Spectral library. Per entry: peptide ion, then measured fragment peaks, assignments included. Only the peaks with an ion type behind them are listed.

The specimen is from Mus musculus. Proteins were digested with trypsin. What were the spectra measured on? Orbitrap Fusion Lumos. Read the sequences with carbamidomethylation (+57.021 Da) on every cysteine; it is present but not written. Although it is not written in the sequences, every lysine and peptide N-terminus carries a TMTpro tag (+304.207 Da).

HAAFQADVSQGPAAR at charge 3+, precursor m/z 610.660
- 101.0711		3490 (Q immonium)
- 110.0719		2086 (H immonium)
- 112.0883		742 (R-NH3 immonium)
- 120.0811		6404 (F immonium)
- 155.0825		716 (int. GP)
- 158.0936		1319 (y(1)-NH3)
- 175.1201		4353 (y(1))
- 187.1083		643 (int. VS)
- 221.6413		8593 (b(1)++)
- 229.1308		815 (y(2)-NH3)
- 257.1602		9469 (b(2)++)
- 276.1358		954 (int. FQ)
- 292.6780		10000 (b(3)++)
- 305.2171		1228 (whole tag)
- 315.1324		802 (int. QAD)
- 366.2121		1816 (b(4)++)
- 414.2747		692 (a(1))
- 430.2391		1086 (b(5)++)
- 442.2745		7231 (b(1))
- 454.2458		2622 (y(5)-NH3)
- 471.2692		3785 (y(5))
- 513.3132		4911 (b(2))
- 523.2773		1647 (b(7)++)
- 582.3019		1099 (y(6)-NH3)
- 584.3493		6296 (b(3))
- 599.3250		1286 (y(6))
- 686.3613		5893 (y(7))
- 731.4144		3062 (b(4))
- 785.4301		4063 (y(8))
- 971.4983		3409 (y(10))
- 1082.5232		1446 (y(11)-NH3)
Reliability: confident

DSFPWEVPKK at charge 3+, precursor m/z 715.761
- 102.0552		3863 (E immonium)
- 120.0811		3424 (F immonium)
- 305.2152		3876 (whole tag)
- 413.1834		2747 (int. PWE)
- 420.2459		3814 (b(1))
- 451.3214		7555 (y(1))
- 479.2761		807 (a(2))
- 490.8430		3819 (y(3)++)
- 507.2794		3616 (b(2))
- 626.3525		4878 (a(3))
- 636.3267		1160 (b(3)-H2O)
- 654.3436		10000 (b(3))
- 746.4612		1019 (y(7)++)
- 883.6218		698 (y(2))
- 909.4854		938 (a(5))
- 937.4829		2182 (b(5))
- 980.6760		7285 (y(3))
- 1038.5193		1060 (a(6))
- 1066.5245		4029 (b(6))
- 1079.7454		1073 (y(4))
- 1165.6002		2260 (b(7))
Reliability: confident

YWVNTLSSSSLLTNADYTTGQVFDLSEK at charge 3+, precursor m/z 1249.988
- 101.0717		738 (Q immonium)
- 120.0814		667 (F immonium)
- 136.0762		1632 (Y immonium)
- 158.0922		616 (int. NA-CO)
- 186.0888		1894 (int. NA)
- 198.0881		1472 (int. NT-H2O)
- 201.1245		1015 (int. LS)
- 215.1398		1089 (int. TL)
- 216.0995		1784 (int. NT)
- 287.1360		1781 (int. TNA)
- 301.1166		778 (int. NAD)
- 305.2166		1800 (whole tag)
- 329.1833		593 (int. NTL)
- 402.1642		1019 (int. TNAD)
- 440.2852		924 (a(1))
- 451.3217		7093 (y(1))
- 468.2805		6135 (b(1))
- 562.3585		519 (y(2)-H2O)
- 580.3641		4140 (y(2))
- 626.3633		1601 (a(2))
- 649.3866		636 (y(3)-H2O)
- 654.3578		7108 (b(2))
- 667.3965		9422 (y(3))
- 725.4333		1000 (a(3))
- 753.4279		10000 (b(3))
- 780.4814		5615 (y(4))
- 867.4698		6349 (b(4))
- 895.5089		4884 (y(5))
- 950.5127		3115 (b(5)-H2O)
- 968.5200		6518 (b(5))
- 1024.5671		578 (y(6)-H2O)
- 1042.5763		7025 (y(6))
- 1053.6097		877 (a(6))
- 1063.5898		1498 (b(6)-H2O)
- 1081.6046		5510 (b(6))
- 1141.6514		2404 (y(7))
- 1150.6174		798 (b(7)-H2O)
- 1168.6420		2614 (b(7))
- 1237.6584		1123 (b(8)-H2O)
- 1255.6667		896 (b(8))
- 1269.7120		725 (y(8))
- 1324.6940		857 (b(9)-H2O)
- 1326.7246		1958 (y(9))
- 1342.7126		545 (b(9))
- 1411.7235		1781 (b(10)-H2O)
- 1427.7792		1377 (y(10))
- 1429.7394		1133 (b(10))
- 1524.8002		619 (b(11)-H2O)
- 1525.8114		1109 (b(11)-NH3)
- 1542.8318		981 (b(11))
Reliability: confident

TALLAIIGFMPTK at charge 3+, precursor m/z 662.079
- 104.0534		545 (M immonium)
- 120.0812		2788 (F immonium)
- 171.1140		505 (int. IG)
- 284.1974		308 (int. IIG)
- 305.2168		658 (whole tag)
- 325.2165		969 (y(3)++)
- 451.3225		3110 (y(1))
- 477.3005		1085 (b(2))
- 552.3726		1541 (y(2))
- 590.3839		3643 (b(3))
- 631.4148		348 (y(3)-H2O)
- 649.4227		5547 (y(3))
- 675.4761		341 (a(4))
- 703.4675		4185 (b(4))
- 774.5077		10000 (b(5))
- 780.4652		757 (y(4))
- 887.5930		3000 (b(6))
- 984.5448		380 (y(6))
- 1057.6926		445 (b(8))
Reliability: confident